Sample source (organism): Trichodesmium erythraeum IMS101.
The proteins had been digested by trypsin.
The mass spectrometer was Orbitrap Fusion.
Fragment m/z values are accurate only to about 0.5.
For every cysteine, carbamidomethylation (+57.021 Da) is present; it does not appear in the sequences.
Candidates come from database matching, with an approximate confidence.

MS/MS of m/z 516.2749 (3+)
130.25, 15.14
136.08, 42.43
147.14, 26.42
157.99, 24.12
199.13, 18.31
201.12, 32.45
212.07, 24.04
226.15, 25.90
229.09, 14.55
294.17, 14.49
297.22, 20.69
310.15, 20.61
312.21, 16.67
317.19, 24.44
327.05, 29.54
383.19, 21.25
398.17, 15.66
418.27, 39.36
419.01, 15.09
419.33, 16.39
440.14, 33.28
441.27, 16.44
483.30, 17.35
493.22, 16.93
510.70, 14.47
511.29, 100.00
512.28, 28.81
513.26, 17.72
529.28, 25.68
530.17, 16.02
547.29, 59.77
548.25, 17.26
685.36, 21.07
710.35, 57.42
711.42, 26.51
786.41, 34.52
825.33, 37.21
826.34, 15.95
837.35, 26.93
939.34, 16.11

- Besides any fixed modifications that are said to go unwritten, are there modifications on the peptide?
  No, none to report.

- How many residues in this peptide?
  Length: 14 residues.

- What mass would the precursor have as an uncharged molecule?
  Taking the proton mass 1.00728 off the m/z and then multiplying by 3 gives 1545.803 Da.

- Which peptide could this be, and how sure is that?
  KPTIAPNDYETGIK
Confidence in the match: very strong, 99%

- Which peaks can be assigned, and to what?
  136.08  imm Y
147.14  y1
226.15  b2
310.15  b3-NH3
317.19  y3
327.05  b3
418.27  y4
440.14  b4
483.30  a5
493.22  b5-H2O
511.29  b5
512.28  b5 M+1
529.28  y5-H2O
547.29  y5
548.25  y5 M+1
710.35  y6
711.42  y6 M+1
825.33  y7
826.34  y7 M+1
837.35  b8
939.34  y8